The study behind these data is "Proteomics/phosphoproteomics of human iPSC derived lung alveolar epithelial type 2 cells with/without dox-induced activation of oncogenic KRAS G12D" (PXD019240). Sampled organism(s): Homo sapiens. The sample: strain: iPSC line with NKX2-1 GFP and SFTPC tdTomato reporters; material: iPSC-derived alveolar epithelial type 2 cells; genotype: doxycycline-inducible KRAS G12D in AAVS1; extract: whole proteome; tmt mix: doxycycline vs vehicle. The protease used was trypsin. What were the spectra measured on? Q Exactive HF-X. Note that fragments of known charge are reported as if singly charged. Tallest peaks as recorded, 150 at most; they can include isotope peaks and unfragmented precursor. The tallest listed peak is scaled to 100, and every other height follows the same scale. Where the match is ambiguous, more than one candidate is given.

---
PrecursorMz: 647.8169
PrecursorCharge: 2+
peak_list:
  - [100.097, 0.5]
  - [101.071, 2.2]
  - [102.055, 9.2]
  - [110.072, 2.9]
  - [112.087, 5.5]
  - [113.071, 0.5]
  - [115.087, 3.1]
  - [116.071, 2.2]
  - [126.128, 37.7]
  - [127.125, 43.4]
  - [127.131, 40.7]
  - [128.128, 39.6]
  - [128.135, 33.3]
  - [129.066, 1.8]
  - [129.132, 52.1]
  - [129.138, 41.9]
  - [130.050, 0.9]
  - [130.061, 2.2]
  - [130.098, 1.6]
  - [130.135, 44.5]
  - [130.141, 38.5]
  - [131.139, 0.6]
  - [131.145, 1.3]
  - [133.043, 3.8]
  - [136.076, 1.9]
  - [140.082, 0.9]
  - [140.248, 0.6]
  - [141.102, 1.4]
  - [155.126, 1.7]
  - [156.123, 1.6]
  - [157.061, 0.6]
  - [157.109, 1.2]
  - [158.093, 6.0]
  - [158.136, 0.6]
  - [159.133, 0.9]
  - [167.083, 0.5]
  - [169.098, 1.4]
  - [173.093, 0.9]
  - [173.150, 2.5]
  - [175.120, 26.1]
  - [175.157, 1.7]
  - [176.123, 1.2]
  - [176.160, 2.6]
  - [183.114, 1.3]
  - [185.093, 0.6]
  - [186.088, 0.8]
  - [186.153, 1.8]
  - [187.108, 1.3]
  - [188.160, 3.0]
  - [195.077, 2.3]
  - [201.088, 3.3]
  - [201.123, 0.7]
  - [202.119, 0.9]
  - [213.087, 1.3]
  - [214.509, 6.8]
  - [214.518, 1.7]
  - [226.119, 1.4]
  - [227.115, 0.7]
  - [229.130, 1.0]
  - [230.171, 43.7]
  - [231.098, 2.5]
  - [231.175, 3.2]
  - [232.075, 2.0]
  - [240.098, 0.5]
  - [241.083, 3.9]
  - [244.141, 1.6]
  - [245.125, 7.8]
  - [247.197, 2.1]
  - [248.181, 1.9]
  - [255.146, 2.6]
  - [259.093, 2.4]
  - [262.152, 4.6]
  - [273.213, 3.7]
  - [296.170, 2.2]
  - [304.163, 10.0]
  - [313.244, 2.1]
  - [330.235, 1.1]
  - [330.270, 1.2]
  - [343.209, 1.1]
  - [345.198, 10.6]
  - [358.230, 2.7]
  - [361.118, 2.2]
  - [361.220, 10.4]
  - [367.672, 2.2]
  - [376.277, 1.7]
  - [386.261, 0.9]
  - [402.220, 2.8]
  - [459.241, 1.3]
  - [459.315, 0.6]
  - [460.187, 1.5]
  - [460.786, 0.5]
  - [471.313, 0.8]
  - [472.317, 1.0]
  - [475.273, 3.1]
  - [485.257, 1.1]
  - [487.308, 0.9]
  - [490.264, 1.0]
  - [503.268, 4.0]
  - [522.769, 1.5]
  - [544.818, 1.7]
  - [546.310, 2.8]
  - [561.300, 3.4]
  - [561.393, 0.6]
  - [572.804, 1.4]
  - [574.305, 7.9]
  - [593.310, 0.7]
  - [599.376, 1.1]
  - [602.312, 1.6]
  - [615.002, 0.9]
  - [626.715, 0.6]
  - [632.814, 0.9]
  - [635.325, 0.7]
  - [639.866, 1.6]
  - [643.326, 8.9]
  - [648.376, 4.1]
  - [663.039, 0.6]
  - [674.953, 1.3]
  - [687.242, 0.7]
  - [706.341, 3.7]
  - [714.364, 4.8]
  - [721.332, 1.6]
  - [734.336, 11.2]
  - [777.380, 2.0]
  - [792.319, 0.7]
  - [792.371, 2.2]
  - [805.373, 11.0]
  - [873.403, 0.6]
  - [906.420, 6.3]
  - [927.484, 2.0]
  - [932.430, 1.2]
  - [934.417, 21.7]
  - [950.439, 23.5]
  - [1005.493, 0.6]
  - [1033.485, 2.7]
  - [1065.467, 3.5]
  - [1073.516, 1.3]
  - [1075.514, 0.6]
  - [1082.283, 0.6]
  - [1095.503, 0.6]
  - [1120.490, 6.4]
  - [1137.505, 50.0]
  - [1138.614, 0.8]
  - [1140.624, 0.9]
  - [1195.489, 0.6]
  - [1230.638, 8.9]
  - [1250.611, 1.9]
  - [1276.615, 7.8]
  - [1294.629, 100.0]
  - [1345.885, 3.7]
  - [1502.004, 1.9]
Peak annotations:
- 1294.629: p
- 129.132: reporter ion
- 130.135: reporter ion
- 230.171: cleaved tag
- 127.125: reporter ion
- 129.138: reporter ion
- 127.131: reporter ion
- 128.128: reporter ion
- 130.141: reporter ion
- 126.128: reporter ion
- 128.135: reporter ion
- 175.120: y1
- 950.439: y9
- 934.417: b7
- 734.336: b5
- 805.373: b6
- 345.198: b1
- 361.220: y3
- 102.055: Imm-E
- 574.305: b4
- 245.125: y2-NH3
- 906.420: a7
- 158.093: y1-NH3
- 112.087: Imm-R-NH3
- 262.152: y2
- 503.268: b3
- 133.043: Imm-C(cam)
- 706.341: a5
- 561.300: y5
- 231.175: cleaved tag M+1
- 475.273: a3
- 402.220: b2
- 546.310: a4
- 1033.485: b8
- 361.118: internal C[Carbamidomethyl]AE
- 792.371: y7
- 777.380: a6
- 721.332: y6
- 244.141: y2-H2O
- 460.187: internal C[Carbamidomethyl]AEV
- 131.145: reporter ion
- 176.123: y1 M+1
- 157.109: y1-H2O
- 932.430: y9-H2O
- 485.257: b3-H2O
- 343.209: y3-H2O
- 490.264: y4
- 1005.493: a8
- 131.139: reporter ion
Peptide call: [TMT6plex]-DGTAC[Carbamidomethyl]AEVSR (99%)
Modified residues: a TMT 6/10/11-plex tag on the N-terminus and carbamidomethylation on C5; Molecular formula: C48[13C]4H88N15[15N]O20S; Monoisotopic mass: 1293.6186 Da; Error: +0.5 ppm; Intensity explained: 75%; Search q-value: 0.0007; Source protein: Lanosterol synthase (LSS, P48449); Protein positions: 605-614; Taxon: Homo sapiens